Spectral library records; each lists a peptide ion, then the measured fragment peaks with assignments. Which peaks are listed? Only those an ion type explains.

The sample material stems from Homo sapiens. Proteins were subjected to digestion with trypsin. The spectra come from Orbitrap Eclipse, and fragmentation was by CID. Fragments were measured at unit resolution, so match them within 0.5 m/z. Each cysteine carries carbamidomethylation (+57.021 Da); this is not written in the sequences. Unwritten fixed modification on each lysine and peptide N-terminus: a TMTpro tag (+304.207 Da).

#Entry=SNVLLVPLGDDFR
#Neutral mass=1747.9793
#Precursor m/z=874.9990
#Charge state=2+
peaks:
322.18 : 36 y2+ / 605.44 : 16 b3+ / 718.47 : 25 b4+
819.39 : 92 y7+ / 820.46 : 45 y7+ M+1 / 831.42 : 100 b5+
918.46 : 17 y8+ / 930.49 : 74 b6+ / 931.65 : 29 b6+ M+1
1010.48 : 24 b7-NH3+ / 1027.35 : 31 b7+
//
Reliability: 0.95

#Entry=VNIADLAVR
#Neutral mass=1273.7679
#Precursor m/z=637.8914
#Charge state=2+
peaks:
376.39 : 4 a1+ / 404.34 : 12 b1+ / 458.33 : 90 y4+
459.33 : 13 y4+ M+1 / 501.40 : 5 b2-NH3+ / 518.39 : 7 b2+
603.47 : 3 a3+ / 629.06 : 12 p-H2O++ / 631.47 : 3 b3+
702.42 : 6 b4+ / 817.49 : 100 b5+ / 818.57 : 16 b5+ M+1
871.53 : 21 y8+ / 872.52 : 5 y8+ M+1 / 930.58 : 6 b6+
1001.59 : 13 b7+ / 1100.64 : 11 b8+ / 1101.65 : 3 b8+ M+1
//
Reliability: 0.99